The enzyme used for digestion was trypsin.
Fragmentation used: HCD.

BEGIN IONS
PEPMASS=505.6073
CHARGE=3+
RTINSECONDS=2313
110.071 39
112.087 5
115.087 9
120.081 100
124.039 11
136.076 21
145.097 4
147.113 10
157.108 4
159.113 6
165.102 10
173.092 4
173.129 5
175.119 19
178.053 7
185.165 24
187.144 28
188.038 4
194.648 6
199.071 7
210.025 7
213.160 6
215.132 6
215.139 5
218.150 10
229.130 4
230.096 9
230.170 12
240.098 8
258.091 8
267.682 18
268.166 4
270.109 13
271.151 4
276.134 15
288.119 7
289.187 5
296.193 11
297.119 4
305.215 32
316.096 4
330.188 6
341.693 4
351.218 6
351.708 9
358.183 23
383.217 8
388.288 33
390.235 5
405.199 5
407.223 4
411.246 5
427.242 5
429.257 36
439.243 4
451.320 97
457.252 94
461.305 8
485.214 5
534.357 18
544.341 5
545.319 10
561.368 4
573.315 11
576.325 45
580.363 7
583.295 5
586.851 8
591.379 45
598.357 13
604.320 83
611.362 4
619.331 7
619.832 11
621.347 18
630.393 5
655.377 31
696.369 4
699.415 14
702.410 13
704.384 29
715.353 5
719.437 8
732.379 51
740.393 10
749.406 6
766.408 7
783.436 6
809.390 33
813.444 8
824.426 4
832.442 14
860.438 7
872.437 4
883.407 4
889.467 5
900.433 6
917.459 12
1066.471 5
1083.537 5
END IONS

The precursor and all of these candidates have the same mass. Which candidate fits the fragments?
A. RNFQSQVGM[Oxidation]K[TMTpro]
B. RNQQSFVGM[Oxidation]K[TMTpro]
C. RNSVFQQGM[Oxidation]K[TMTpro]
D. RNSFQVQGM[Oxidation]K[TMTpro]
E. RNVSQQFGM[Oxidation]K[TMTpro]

C, sequence RNSVFQQGM[Oxidation]K[TMTpro]. Matched fragment ions of the b and y series: 6 for A, 6 for B, 12 for C, 9 for D and 8 for E.

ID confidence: secure
Marked peaks:
mz,ion
112.09,imm R-NH3
120.08,imm F
229.13,b4++
271.15,b2
305.22,intact tag
330.19,a3
358.18,b3
429.26,a4
439.24,b4-H2O
451.32,y1
457.25,b4
534.36,y2-CH4SO
576.33,a5
591.38,y3-CH4SO
598.36,y2
604.32,b5
655.38,y3
704.38,a6
715.35,b6-NH3
719.44,y4-CH4SO
732.38,b6
766.41,y4-NH3
783.44,y4
832.44,a7
860.44,b7
889.47,a8
900.43,b8-NH3
917.46,b8